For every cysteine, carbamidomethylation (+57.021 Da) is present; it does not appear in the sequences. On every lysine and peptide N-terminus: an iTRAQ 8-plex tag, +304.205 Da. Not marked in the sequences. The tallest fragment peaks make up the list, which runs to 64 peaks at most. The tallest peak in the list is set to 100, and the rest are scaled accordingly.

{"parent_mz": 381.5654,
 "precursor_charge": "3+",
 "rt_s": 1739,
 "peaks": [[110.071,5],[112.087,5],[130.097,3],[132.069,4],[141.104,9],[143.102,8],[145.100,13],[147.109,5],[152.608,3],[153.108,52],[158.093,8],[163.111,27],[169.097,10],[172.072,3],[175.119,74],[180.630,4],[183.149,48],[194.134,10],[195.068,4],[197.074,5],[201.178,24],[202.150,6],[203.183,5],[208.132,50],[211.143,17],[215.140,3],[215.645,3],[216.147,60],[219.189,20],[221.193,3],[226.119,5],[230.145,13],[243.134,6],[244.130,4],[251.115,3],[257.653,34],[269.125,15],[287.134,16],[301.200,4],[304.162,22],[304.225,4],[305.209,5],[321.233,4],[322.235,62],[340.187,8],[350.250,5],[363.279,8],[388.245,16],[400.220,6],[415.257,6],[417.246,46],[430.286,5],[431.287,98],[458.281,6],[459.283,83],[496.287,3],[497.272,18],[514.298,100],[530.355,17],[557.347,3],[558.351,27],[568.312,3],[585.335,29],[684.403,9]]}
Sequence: T[Dehydrated]AVAPIER (confidence 90%)
PTMs: dehydration on T1
Monoisotopic mass: 1141.6762 Da
Mass error: -1.6 ppm
Bond coverage: 7 of 7
Measured neutral mass: 1141.674 Da
Stretches of unproven order: none
Peaks accounted for: 175.119 (y1) | 304.162 (y2) | 417.246 (y3) | 514.298 (y4) | 257.653 (y4++) | 585.335 (y5) | 684.403 (y6) | 388.245 (b1) | 459.283 (b2) | 558.351 (b3) | 158.093 (y1-NH3) | 287.134 (y2-NH3) | 400.220 (y3-NH3) | 496.287 (y4-H2O) | 497.272 (y4-NH3) | 568.312 (y5-NH3) | 431.287 (a2) | 530.355 (a3) | 141.104 (internal-AP-CO) | 169.097 (internal-AP) | 183.149 (internal-PI-CO) | 211.143 (internal-PI) | 215.140 (internal-IE-CO) | 243.134 (internal-IE) | 340.187 (internal-PIE) | 112.087 (Imm-R-NH3)

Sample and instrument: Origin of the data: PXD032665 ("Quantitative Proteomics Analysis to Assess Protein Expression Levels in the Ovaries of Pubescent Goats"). The sample derives from Capra hircus. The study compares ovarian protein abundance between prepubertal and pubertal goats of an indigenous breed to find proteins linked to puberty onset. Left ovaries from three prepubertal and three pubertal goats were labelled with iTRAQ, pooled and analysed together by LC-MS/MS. Sample conditions: strain: Anhui white goat; material: ovary; itraq mix: prepubertal and pubertal ovaries. Digestion protease: trypsin. The mass spectrometer was Q Exactive HF.